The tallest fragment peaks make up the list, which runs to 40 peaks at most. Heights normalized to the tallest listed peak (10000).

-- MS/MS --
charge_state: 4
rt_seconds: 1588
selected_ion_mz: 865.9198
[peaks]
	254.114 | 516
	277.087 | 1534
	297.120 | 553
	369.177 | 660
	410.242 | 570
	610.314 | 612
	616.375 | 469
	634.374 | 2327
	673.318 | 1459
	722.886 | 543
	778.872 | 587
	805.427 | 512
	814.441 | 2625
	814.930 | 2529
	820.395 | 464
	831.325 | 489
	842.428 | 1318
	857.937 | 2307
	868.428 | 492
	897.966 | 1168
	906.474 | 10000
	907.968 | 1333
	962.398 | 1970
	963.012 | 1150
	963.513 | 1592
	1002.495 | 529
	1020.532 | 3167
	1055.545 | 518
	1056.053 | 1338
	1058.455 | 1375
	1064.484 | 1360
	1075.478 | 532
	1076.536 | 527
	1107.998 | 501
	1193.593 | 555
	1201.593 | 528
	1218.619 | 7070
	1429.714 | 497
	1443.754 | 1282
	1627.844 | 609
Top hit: NVGNNSFNDIM(ox)EANLPSPSPKPTPSSDMTVRK (0.90)
Modifications: oxidation on M11
Formula: C145H234N42O52S2
Error: +3.0 ppm
Intensity explained: 75%
Cleavages seen: 11 of 31
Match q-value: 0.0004
From protein: Arf-GAP with SH3 domain, ANK repeat and PH domain-containing protein 1 (ASAP1, Q9ULH1)
Residues: 509-540
Precursor neutral mass: 3459.650 Da
Order taken from the database: N1-D9, M11-E12, A13-N14, P18-S19, P20-K21, P22-T23, P24-D27, M28-K32
Explained peaks: y5 at 634.37 | y9 at 1020.53 | y11 at 1218.62 | y13 at 1443.75 | y15 at 1627.84 | y15++ at 814.44 | y16++ at 857.94 | y17++ at 906.47 | y18++ at 963.01 | y20++ at 1055.55 | y22++ at 1193.59 | b9 at 962.40 | b10 at 1075.48 | y9-H2O at 1002.50 | y11-NH3 at 1201.59 | y15-H2O++ at 805.43 | y17-NH3++ at 897.97 | y26-NH3++ at 1429.71 | b3-NH3 at 254.11 | b10-NH3 at 1058.46 | internal M(ox)E at 277.09 | internal PSPS at 369.18 | internal PSPK at 410.24 | y18++ isotope at 963.51

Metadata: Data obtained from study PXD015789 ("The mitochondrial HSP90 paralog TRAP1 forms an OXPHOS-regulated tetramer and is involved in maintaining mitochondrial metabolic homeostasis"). The sample derives from Homo sapiens. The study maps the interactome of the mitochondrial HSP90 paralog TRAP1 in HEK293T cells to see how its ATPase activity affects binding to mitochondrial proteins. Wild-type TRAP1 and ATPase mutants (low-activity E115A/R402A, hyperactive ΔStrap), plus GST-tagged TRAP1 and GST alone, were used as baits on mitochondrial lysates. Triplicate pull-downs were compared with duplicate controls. Experimental condition: strain: HEK293T; material: mitochondrial lysate pull-down; treatment: bait: TRAP1 E115A/R402A (low ATPase). Peptides were produced with trypsin as the protease. Which instrument and fragmentation? Q Exactive and HCD.